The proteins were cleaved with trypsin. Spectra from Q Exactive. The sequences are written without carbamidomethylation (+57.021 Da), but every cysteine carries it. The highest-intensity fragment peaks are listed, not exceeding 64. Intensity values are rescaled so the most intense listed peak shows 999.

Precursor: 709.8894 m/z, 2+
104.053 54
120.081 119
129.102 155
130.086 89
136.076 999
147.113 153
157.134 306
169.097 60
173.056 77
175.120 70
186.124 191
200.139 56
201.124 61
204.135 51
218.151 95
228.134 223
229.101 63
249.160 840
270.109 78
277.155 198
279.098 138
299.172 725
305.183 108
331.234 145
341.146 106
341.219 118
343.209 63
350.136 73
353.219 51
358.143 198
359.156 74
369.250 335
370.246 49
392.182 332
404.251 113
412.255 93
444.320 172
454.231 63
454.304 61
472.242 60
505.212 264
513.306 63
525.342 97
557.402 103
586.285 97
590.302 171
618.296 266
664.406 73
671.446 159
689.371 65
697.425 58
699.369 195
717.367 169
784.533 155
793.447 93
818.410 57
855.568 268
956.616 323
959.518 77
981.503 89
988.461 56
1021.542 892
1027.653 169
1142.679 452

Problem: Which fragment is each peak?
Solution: immonium M = 104.05, immonium F = 120.08, y1-H2O+ = 129.10, y1-NH3+ = 130.09, y1+ = 147.11, a2+ = 157.13, y2-H2O+ = 186.12, y2+ = 204.14, b3+ = 299.17, y3+ = 305.18, internal PME = 358.14, y4+ = 404.25, y8-NH3++ = 454.23, internal PMEF = 505.21, internal PMEFL = 618.30, y6+ = 664.41, internal PMEFLV = 717.37, y7+ = 793.45, y9+ = 1021.54

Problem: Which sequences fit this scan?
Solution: ALNVPMEFLVTGK
Reliability: 99%
Other contenders: n/a
Looks chimeric with: LYDATAINILLAK/2 at m/z 709.92, with y2+ = 218.15, b2+ = 277.16, y3+ = 331.23, b3+ = 392.18, y4+ = 444.32, y5+ = 557.40, y6+ = 671.45, y7+ = 784.53, y8+ = 855.57, y9+ = 956.62, y10+ = 1027.65, y11+ = 1142.68